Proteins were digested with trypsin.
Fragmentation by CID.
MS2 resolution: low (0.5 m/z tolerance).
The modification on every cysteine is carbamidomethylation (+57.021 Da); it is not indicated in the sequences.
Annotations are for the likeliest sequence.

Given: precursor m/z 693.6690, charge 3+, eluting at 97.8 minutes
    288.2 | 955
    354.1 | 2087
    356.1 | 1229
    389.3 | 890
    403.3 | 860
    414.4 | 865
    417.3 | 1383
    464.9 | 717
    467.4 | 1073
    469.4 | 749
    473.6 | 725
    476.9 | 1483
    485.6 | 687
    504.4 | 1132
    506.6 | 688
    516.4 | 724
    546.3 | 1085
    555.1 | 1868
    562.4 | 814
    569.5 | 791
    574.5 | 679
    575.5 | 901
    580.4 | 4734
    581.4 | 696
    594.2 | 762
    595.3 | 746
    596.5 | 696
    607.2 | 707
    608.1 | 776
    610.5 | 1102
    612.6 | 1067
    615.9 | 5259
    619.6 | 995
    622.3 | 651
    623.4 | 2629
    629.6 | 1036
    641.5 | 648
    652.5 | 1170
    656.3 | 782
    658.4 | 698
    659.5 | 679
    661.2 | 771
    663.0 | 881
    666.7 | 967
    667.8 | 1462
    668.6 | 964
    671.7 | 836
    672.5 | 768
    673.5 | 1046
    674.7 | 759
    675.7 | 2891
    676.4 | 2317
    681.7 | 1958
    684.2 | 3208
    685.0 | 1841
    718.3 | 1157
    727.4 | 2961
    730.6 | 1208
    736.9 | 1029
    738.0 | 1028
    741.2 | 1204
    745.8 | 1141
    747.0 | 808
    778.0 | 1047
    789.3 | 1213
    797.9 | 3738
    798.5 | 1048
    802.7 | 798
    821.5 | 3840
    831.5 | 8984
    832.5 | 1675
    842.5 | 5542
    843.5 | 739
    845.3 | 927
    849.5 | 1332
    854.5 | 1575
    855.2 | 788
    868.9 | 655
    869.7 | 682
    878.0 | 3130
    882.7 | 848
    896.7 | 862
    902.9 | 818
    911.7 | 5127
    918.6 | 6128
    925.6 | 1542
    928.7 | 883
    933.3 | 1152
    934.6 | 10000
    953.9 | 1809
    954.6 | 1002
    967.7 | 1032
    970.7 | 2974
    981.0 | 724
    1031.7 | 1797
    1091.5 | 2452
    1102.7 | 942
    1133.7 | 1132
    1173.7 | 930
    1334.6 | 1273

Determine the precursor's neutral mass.
In daltons, 2077.985, from (m/z − 1.00728) × 3.

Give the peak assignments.
288.2 y2 +IR | 417.3 y3 +E | 580.4 y4 +Y | 727.4 y5 +F | 842.5 y6 +D | 970.7 y7 +Q | 1133.7 y8 +Y | 615.9 y9^2 +P | 741.2 y11^2 +HL | 797.9 y12^2 +N | 854.5 y13^2 +L | 911.7 y14^2 +N | 849.5 b7 | 619.6 b10^2 +PYQ | 896.7 b14^2 | 562.4 y4-H2O | 354.1 b3-H2O | 467.4 b4-H2O | 718.3 b6-H2O | 464.9 b8-H2O^2 | 821.5 a7 | 843.5 y6+i

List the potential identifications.
* EQNLNHLPYQDFYEIR, 0.99

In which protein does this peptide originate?
2-hydroxy-3-keto-5-methylthiopentenyl-1-phosphate phosphatase (mtnX, O31667), residues 196 to 211.

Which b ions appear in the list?
b7, b10 and b14.